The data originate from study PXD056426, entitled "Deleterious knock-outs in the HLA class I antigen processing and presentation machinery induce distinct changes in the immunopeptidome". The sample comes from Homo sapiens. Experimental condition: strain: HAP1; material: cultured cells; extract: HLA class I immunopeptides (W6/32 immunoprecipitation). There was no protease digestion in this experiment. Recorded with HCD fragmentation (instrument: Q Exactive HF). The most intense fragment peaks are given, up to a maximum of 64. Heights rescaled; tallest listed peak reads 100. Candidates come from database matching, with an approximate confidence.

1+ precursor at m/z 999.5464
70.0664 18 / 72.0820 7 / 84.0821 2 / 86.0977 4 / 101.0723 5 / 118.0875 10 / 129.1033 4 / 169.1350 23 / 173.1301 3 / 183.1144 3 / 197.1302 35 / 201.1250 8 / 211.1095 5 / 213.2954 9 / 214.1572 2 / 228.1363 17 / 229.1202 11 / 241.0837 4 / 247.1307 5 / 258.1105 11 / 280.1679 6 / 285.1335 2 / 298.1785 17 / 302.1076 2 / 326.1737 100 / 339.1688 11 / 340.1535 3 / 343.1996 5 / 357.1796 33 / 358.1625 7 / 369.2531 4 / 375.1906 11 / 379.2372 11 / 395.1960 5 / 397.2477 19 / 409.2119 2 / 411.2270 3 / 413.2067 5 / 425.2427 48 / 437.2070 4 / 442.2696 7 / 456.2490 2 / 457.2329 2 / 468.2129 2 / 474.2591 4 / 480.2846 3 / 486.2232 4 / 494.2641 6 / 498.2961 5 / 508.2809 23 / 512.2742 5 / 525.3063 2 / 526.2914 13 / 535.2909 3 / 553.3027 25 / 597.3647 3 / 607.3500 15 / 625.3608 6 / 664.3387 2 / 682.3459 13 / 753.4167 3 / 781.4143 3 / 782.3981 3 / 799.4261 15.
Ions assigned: 70.0664 = immonium P | 72.0820 = immonium V | 86.0977 = immonium L/I | 101.0723 = immonium Q | 118.0875 = y1 | 173.1301 = a2 | 201.1250 = b2 | 229.1202 = y2-H2O | 247.1307 = y2 | 298.1785 = b3 | 326.1737 = internal-PVE | 357.1796 = y3-H2O | 369.2531 = a4 | 375.1906 = y3 | 379.2372 = b4-H2O | 397.2477 = b4 | 425.2427 = internal-PVEV | 456.2490 = y4-H2O | 457.2329 = y4-NH3 | 474.2591 = y4 | 486.2232 = internal-EVQE | 498.2961 = a5 | 508.2809 = b5-H2O | 526.2914 = b5 | 553.3027 = internal-PVEVQ | 597.3647 = a6 | 607.3500 = b6-H2O | 625.3608 = b6 | 682.3459 = internal-PVEVQE | 753.4167 = b7 | 781.4143 = y7-H2O | 782.3981 = y7-NH3 | 799.4261 = y7
Possible sequences:
* SLPVEVQEV (99%)
Modifications: none | Formula: C44H74N10O16 | Calculated mass: 998.5284 Da | Intensity explained: 69% | From protein: Regulation of nuclear pre-mRNA domain-containing protein 1A (RPRD1A, Q96P16) | Position in protein: 189-197 | Organism: Homo sapiens | Precursor neutral mass: 998.539 Da